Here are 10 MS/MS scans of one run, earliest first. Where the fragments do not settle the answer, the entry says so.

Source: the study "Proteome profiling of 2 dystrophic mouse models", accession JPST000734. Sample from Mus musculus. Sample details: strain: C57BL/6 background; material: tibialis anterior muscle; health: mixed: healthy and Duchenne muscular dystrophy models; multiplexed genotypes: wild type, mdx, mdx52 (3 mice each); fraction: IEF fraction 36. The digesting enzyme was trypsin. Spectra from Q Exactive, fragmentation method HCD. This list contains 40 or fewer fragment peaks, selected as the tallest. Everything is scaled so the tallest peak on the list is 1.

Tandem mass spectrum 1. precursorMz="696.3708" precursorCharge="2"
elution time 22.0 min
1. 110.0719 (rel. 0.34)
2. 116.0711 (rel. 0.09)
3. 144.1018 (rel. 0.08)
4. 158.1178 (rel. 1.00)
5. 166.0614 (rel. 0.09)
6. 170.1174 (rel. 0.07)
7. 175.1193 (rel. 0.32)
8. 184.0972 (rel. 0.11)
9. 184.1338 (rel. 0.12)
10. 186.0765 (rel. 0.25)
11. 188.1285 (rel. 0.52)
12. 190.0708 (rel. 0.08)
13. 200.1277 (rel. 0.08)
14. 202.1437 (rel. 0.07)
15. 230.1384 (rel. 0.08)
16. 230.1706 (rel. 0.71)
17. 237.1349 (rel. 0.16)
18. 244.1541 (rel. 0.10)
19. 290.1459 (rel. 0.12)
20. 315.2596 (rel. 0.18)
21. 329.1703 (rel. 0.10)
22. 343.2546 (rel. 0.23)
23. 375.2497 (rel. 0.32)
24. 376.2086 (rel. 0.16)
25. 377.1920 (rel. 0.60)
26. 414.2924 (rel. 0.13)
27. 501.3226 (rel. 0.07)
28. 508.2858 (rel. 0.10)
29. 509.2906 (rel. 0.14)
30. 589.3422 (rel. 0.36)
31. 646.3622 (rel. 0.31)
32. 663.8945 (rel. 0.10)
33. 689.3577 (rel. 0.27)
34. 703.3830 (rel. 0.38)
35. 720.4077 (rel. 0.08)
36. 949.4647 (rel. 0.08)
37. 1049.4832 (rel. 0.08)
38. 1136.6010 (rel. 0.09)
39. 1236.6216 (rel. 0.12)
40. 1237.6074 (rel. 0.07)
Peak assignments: y1 175.12 | tag ion 230.17 | a1 315.26 | b1 343.25 | b2 414.29 | b3 501.32 | y5 689.36 | b5 703.38 | y9 1049.48
Proposed sequence: [TMT6plex]-LASSDK[Succinyl]GQTR (prob. 85%)
Observed mass: 1390.727 Da
Order not fixed by the main ion series: S4-D5, K6-T9

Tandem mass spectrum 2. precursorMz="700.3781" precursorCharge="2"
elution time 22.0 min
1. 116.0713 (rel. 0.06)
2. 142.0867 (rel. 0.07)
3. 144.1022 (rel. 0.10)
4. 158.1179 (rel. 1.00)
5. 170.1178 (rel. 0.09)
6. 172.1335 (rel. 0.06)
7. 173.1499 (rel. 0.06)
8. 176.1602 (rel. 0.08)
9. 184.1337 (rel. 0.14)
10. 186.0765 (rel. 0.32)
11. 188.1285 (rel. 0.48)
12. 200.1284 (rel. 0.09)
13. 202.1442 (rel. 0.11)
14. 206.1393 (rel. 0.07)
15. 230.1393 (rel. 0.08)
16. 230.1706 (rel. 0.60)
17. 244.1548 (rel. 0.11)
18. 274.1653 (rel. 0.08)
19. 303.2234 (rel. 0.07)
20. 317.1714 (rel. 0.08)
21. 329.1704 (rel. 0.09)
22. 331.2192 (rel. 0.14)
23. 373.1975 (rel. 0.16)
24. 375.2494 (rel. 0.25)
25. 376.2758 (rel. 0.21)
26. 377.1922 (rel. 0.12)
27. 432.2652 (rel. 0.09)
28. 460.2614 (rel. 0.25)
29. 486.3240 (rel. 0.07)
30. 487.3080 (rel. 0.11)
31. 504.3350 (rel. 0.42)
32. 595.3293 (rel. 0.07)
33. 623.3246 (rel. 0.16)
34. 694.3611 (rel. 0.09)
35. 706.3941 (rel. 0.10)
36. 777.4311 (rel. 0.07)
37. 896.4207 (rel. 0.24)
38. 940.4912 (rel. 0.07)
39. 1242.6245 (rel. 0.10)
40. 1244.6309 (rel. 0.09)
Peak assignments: tag ion 230.17 | a1 303.22 | b1 331.22 | y1 376.28 | a2 432.27 | b2 460.26 | y2-H2O 486.32 | y2-NH3 487.31 | y2 504.34 | a3 595.33 | b3 623.32 | b4 694.36 | y4 706.39 | y5 777.43 | b6 896.42 | y6 940.49
Proposed sequence: [TMT6plex]-TEYASDQK[TMT6plex] (prob. 99%)
Observed mass: 1398.742 Da
Order not fixed by the main ion series: S5-D6

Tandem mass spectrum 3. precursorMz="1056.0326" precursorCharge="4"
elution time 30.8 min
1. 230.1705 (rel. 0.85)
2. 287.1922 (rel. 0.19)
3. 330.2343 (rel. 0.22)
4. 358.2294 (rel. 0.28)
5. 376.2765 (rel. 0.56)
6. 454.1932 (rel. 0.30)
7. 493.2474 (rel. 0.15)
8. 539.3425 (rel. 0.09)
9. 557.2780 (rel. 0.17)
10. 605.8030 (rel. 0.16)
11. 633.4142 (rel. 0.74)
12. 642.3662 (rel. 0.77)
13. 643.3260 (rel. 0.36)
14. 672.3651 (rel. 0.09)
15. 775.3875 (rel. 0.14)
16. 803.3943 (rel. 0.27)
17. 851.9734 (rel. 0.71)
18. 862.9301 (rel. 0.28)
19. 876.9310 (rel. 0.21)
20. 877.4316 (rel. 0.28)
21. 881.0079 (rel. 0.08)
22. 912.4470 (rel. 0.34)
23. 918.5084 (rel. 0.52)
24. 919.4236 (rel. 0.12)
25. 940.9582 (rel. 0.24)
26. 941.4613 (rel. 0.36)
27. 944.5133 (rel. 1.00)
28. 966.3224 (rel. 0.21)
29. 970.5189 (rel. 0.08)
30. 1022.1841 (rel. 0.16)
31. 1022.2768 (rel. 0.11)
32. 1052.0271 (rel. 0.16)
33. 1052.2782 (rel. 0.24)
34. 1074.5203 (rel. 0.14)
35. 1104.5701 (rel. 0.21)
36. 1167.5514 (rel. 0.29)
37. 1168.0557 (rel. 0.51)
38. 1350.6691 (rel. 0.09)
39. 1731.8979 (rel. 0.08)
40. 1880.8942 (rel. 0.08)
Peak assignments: tag ion 230.17 | b1 287.19 | a2 330.23 | b2 358.23 | y1 376.28 | internal-PP[Oxidation]GAD 454.19 | b8++ 493.25 | b10++ 557.28 | b11++ 605.80 | y4 633.41 | b5 643.33 | b16++ 803.39 | y13++ 851.97 | b17++ 876.93 | b17++ M+1 877.43 | b18++ 912.45 | y7 918.51 | b19++ 940.96 | b19++ M+1 941.46 | y15++ 944.51 | b22++ 1074.52 | y9 1104.57 | b24++ 1167.55 | b24++ M+1 1168.06 | b19 1880.89
Proposed sequence: [TMT6plex]-GAP[Oxidation]GDRGEAGPP[Oxidation]GPAGFAGPP[Oxidation]GADGQP[Oxidation]GAK[TMT6plex]GEP[Oxidation]GDTGVK[TMT6plex] (prob. 35%)
Observed mass: 4220.101 Da

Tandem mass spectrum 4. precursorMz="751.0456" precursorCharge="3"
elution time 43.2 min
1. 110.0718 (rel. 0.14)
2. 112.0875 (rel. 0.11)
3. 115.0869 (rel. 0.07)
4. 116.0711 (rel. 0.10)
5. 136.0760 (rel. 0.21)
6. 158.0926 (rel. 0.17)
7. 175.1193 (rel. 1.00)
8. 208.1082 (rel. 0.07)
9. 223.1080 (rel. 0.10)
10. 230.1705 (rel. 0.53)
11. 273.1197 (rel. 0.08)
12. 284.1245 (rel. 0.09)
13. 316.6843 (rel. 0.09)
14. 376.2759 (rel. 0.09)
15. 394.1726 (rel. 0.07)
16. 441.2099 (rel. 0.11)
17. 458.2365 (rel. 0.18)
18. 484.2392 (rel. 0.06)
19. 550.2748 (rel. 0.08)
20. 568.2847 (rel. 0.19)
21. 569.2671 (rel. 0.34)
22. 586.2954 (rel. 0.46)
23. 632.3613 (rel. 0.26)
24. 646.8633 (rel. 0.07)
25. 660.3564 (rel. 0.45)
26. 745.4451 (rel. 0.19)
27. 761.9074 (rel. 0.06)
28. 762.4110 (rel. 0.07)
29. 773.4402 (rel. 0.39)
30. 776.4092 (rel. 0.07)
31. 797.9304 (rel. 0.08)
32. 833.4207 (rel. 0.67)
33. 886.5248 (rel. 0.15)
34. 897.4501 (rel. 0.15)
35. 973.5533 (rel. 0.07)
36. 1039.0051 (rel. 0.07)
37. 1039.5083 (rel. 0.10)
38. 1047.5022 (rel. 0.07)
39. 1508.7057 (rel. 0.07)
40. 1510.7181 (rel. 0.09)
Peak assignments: imm(R-NH3) 112.09 | imm(Y) 136.08 | y1-NH3 158.09 | y1 175.12 | tag ion 230.17 | y2-NH3 273.12 | internal-PAD 284.12 | y4-NH3 441.21 | y4 458.24 | y5-H2O 568.28 | y5-NH3 569.27 | y5 586.30 | a4 632.36 | b9++ 646.86 | b4 660.36 | a5 745.45 | b5 773.44 | b12++ 833.42 | b6 886.52 | b13++ 897.45 | b7 973.55 | b16++ 1039.01 | b16++ M+1 1039.51
Proposed sequence: [TMT6plex]-ID[Dehydrated]GYIISYREEDQPADR (prob. 85%)
Observed mass: 2250.115 Da
Order not fixed by the main ion series: I1-Y4, Y8-R9, E10-D12, P14-D16

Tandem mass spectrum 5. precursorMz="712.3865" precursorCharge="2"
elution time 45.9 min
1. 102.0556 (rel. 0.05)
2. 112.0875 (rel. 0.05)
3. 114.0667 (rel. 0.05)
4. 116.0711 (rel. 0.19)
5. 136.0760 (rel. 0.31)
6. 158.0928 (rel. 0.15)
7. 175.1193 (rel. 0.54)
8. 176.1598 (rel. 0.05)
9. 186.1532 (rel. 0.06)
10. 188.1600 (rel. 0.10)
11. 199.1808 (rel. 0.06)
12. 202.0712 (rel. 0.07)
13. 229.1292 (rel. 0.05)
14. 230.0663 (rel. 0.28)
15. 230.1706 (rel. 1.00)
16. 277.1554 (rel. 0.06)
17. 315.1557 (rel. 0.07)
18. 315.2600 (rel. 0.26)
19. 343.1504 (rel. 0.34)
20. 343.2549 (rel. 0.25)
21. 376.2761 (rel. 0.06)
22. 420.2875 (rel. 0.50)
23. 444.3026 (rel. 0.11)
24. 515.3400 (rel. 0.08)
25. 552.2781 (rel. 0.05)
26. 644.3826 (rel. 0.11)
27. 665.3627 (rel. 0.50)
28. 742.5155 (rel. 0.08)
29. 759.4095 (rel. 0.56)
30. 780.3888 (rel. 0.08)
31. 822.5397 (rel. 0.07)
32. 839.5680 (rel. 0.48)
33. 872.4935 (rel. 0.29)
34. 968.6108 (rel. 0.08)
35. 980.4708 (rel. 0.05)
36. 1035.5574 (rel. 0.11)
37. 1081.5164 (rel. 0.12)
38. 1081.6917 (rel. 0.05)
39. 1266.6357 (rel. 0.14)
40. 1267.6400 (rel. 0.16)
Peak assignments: imm(E) 102.06 | imm(R-NH3) 112.09 | imm(Y) 136.08 | y1-NH3 158.09 | y1 175.12 | y2-NH3 229.13 | tag ion 230.17 | internal-LY 277.16 | a1 315.26 | b1 343.25 | b2 444.30 | b3 515.34 | y4 552.28 | b4 644.38 | y5 665.36 | b5 759.41 | y6 780.39 | b6 872.49 | y8 980.47 | b7 1035.56 | y9 1081.52
Proposed sequence: [TMT6plex]-LTAEDLYE[Methyl]AR (prob. 90%)
Observed mass: 1422.758 Da
Order not fixed by the main ion series: E8-A9

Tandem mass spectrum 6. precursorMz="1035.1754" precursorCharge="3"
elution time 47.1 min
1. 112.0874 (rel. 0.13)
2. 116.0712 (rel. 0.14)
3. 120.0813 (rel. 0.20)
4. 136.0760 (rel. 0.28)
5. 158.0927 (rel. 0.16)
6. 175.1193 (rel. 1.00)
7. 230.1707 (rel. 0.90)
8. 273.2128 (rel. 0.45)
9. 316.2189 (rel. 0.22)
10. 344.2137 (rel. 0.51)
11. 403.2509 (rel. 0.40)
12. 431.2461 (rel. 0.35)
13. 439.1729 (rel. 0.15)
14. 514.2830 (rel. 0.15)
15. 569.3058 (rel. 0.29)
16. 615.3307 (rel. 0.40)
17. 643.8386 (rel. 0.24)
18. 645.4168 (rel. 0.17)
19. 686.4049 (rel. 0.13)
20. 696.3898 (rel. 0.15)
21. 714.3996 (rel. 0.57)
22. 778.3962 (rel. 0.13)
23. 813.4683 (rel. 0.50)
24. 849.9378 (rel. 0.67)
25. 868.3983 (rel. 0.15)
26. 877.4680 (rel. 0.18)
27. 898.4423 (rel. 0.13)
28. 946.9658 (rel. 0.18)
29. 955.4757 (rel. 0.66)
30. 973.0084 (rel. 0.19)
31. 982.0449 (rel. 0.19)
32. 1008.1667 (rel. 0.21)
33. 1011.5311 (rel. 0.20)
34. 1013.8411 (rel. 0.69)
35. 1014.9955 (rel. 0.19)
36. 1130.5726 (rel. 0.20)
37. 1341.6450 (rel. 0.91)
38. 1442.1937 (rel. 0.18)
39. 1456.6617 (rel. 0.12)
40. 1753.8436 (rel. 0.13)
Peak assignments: imm(R-NH3) 112.09 | imm(F) 120.08 | imm(Y) 136.08 | y1-NH3 158.09 | y1 175.12 | tag ion 230.17 | a1 316.22 | b1 344.21 | a2 403.25 | b2 431.25 | b3-CH4SO 514.28 | b4-CH4SO 615.33 | b5-CH4SO 714.40 | b5 778.40 | b6-CH4SO 813.47 | b6 877.47 | y7 898.44 | y17-NH3++ 946.97 | y17++ 955.48 | y8 1011.53 | precursor-CH4SO+++ 1013.84 | b8-CH4SO 1130.57 | y12 1341.65 | y13 1456.66 | y16 1753.84
Proposed sequence: [TMT6plex]-NSM[Oxidation]TVVW[Oxidation]DRPTVDGGSEINGYFLER (prob. 40%)
Observed mass: 3102.504 Da

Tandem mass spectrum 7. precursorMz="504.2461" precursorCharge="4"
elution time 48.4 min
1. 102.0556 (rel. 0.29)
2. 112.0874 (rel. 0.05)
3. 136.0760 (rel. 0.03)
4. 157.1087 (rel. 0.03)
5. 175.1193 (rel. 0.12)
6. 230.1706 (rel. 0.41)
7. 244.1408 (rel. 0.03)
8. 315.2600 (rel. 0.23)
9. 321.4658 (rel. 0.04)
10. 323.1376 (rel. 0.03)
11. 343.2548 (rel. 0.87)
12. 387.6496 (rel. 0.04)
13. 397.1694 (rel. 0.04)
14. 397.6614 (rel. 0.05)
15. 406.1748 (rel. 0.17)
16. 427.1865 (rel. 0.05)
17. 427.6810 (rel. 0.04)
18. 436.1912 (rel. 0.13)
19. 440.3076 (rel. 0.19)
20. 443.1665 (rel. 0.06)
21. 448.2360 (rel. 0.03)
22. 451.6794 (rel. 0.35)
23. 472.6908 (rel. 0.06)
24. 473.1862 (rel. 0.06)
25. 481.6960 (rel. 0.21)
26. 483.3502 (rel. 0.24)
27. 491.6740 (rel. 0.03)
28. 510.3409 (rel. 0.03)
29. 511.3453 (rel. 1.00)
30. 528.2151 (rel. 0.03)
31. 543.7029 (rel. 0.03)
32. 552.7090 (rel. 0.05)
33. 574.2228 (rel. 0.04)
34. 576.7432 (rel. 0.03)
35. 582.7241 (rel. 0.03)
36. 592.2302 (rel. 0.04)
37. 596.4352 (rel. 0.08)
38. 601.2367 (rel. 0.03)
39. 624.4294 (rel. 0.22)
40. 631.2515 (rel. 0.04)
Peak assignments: imm(E) 102.06 | imm(R-NH3) 112.09 | imm(Y) 136.08 | y1-H2O 157.11 | y1 175.12 | tag ion 230.17 | a1 315.26 | b1 343.25 | b2 440.31 | y3 448.24 | a3 483.35 | b3 511.35 | y9++ 582.72 | a4 596.44 | b4 624.43 | y10++ 631.25
Proposed sequence: [TMT6plex]-LPAIEPSDQGQYLC[Carbamidomethyl]R with a calcium ion in place of two protons (+37.947 Da); the site is not settled (prob. 90%)
Observed mass: 2012.955 Da

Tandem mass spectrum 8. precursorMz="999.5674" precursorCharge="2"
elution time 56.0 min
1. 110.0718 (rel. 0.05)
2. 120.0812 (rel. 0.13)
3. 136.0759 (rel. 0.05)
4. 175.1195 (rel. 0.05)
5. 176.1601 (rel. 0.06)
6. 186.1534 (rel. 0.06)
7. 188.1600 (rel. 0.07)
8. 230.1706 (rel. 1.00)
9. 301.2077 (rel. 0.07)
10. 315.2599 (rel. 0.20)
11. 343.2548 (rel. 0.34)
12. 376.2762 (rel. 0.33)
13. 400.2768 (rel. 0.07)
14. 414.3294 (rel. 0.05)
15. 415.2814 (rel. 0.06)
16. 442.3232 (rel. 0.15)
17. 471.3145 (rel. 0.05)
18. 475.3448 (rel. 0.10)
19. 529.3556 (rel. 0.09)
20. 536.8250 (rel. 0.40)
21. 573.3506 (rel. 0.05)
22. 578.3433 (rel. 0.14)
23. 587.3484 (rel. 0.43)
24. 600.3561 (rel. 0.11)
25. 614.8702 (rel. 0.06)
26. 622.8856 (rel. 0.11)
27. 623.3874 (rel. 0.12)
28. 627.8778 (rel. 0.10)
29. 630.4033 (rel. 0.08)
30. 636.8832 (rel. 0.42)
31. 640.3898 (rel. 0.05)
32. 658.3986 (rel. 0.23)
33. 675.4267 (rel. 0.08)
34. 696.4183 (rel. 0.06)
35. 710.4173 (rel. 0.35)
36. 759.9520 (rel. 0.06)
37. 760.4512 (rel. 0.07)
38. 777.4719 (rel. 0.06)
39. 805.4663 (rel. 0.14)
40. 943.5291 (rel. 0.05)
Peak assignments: imm(F) 120.08 | imm(Y) 136.08 | tag ion 230.17 | a1 315.26 | b1 343.25 | y1 376.28 | a2 414.33 | b2 442.32 | y2 475.34 | b3 529.36 | a4 630.40 | b4-H2O 640.39 | b4 658.40 | y4 675.43 | a5 777.47 | b5 805.47
Proposed sequence: [TMT6plex]-LVSEFP[Oxidation]YIEAEVK[TMT6plex] (prob. 70%)
Observed mass: 1997.120 Da

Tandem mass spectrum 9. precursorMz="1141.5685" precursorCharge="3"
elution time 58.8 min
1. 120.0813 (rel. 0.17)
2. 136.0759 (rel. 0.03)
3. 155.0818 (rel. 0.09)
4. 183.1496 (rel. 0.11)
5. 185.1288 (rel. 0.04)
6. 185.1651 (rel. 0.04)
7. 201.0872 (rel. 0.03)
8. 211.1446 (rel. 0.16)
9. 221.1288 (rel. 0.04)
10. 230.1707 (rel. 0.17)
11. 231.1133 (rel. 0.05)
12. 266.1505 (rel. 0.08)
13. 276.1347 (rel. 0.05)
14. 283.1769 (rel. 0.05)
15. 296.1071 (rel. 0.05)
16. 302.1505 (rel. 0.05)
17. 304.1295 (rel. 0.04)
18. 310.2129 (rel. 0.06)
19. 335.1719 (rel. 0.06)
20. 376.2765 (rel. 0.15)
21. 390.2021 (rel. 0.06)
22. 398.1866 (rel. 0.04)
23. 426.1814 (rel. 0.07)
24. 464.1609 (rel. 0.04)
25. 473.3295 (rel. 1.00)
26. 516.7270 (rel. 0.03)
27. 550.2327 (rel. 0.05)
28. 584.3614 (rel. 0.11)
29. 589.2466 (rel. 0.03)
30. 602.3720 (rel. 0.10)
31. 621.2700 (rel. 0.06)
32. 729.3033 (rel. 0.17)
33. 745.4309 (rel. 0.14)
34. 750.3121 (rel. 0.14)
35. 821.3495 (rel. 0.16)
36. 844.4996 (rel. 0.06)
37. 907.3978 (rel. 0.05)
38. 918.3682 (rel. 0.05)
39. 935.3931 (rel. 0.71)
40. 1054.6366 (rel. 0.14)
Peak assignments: imm(F) 120.08 | imm(Y) 136.08 | internal-PL-CO 183.15 | internal-LA 185.13 | internal-AE 201.09 | internal-PL 211.14 | tag ion 230.17 | internal-PPA 266.15 | internal-FQ 276.13 | internal-PLV 310.21 | y1 376.28 | b1 390.20 | internal-PPAC[Carbamidomethyl] 426.18 | y2 473.33 | b2 550.23 | y3-H2O 584.36 | internal-PPAC[Carbamidomethyl]Y 589.25 | y3 602.37 | b3 621.27 | y4 745.43 | b4 750.31 | b5 821.35 | y5 844.50 | a6 907.40 | b6-NH3 918.37 | b6 935.39 | y7 1054.64
Proposed sequence: [TMT6plex]-C[Carbamidomethyl]C[Carbamidomethyl]AEANPPAC[Carbamidomethyl]YGTVLAEFQPLVE[Methyl]EPK[TMT6plex] (prob. 40%)
Observed mass: 3421.684 Da

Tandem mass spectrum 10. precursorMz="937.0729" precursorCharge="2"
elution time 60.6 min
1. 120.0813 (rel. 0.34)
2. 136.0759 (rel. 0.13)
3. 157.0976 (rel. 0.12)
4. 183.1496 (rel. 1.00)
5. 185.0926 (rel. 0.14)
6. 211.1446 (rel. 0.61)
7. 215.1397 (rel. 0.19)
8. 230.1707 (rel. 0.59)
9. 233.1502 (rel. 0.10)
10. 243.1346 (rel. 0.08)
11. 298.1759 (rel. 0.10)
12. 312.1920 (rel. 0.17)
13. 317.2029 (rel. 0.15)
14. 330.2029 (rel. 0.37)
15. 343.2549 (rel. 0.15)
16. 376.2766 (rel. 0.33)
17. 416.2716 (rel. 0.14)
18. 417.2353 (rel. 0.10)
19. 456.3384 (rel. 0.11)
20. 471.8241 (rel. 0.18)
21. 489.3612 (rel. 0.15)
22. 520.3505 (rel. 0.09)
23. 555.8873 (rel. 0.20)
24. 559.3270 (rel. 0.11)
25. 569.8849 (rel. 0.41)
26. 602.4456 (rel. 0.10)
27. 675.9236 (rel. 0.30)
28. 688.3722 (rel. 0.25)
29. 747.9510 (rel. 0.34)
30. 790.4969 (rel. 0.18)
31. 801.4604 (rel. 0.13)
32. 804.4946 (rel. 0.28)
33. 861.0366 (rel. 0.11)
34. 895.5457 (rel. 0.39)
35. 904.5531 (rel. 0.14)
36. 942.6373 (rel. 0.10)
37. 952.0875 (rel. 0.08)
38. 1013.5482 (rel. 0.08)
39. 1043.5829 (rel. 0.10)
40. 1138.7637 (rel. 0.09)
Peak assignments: tag ion 230.17 | b1 317.20 | y1 376.28 | b2 416.27 | y2 489.36 | b3 559.33 | y3 602.45 | b4 688.37 | b5 801.46 | b7 1043.58
Proposed sequence: [TMT6plex]-SVE[Methyl]ELLEVELLK[TMT6plex] (prob. 85%)
Observed mass: 1872.131 Da
Order not fixed by the main ion series: L6-E7, V8-E9